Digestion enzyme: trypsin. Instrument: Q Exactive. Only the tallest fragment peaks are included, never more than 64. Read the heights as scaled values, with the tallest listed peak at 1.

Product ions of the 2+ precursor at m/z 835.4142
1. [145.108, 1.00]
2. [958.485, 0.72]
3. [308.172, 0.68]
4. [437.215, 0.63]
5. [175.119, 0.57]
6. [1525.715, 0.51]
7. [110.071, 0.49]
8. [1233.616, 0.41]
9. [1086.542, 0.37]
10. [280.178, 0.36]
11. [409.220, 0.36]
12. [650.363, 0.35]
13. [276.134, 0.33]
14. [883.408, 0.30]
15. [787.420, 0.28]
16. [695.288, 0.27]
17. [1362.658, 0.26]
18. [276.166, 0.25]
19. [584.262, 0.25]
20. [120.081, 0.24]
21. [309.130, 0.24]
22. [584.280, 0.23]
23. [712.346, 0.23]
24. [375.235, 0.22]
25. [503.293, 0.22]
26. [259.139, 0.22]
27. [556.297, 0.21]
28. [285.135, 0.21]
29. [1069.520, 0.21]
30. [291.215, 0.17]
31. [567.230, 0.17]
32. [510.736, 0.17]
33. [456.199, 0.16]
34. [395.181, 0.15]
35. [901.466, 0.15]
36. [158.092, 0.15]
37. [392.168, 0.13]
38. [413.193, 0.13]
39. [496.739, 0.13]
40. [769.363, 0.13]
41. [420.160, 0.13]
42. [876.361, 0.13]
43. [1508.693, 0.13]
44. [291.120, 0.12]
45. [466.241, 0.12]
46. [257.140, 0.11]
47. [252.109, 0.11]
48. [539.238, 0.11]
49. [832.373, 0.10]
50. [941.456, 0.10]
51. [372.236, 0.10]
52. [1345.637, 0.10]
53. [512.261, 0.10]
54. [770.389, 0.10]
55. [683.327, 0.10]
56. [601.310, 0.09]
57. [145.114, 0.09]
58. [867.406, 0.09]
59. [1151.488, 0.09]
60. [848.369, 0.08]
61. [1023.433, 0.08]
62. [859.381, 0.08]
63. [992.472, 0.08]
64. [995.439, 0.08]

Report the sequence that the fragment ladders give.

The precursor has m/z 835.4142 and charge 2+, which gives a neutral mass of 1668.814 Da.

y series from the C-terminal end, starting value H2O + H+ (19.018):
y1 175.119: +156.101 = R
y2 276.166: +101.047 = T
y3 375.235: +99.069 = V
y4 503.293: +128.058 = Q
y5 650.363: +147.070 = F
y6 787.420: +137.057 = H
y7 901.466: +114.046 = N
y8 958.485: +57.019 = G
y9 1086.542: +128.057 = Q
y10 1233.616: +147.074 = F
y11 1362.658: +129.042 = E
How far from the last y ion to MH+? 307.16 = Y with the terminal +144.10

Series: b; read from: N-terminus; start: a proton (1.007):
b1 308.172: +307.165 = Y with the terminal +144.10
b2 437.215: +129.043 = E
b3 584.280: +147.065 = F
b4 712.346: +128.066 = Q
b5 769.363: +57.017 = G
b6 883.408: +114.045 = N

The peptide matched here is [iTRAQ4plex]-YEFQGNHFQVTR; its mass is calculated as 1668.813 Da.

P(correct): 0.99
Annotated peaks:
| m/z | ion |
|---|---|
| 145.108 | tag ion |
| 958.485 | y8 |
| 308.172 | b1 |
| 437.215 | b2 |
| 175.119 | y1 |
| 110.071 | imm. H |
| 1233.616 | y10 |
| 1086.542 | y9 |
| 280.178 | a1 |
| 409.220 | a2 |
| 650.363 | y5 |
| 276.134 | internal FQ |
| 883.408 | b6 |
| 787.420 | y6 |
| 1362.658 | y11 |
| 276.166 | y2 |
| 120.081 | imm. F |
| 309.130 | internal GNH |
| 584.280 | b3 |
| 712.346 | b4 |
| 375.235 | y3 |
| 503.293 | y4 |
| 259.139 | y2-NH3 |
| 285.135 | internal HF |
| 1069.520 | y9-NH3 |
| 510.736 | b7^2+ |
| 456.199 | internal GNHF |
| 901.466 | y7 |
| 158.092 | y1-NH3 |
| 413.193 | internal HFQ |
| 769.363 | b5 |
| 257.140 | internal HF-CO |
| 252.109 | internal NH |
| 941.456 | y8-NH3 |
| 1345.637 | y11-NH3 |
| 512.261 | internal HFQV |
| 770.389 | y6-NH3 |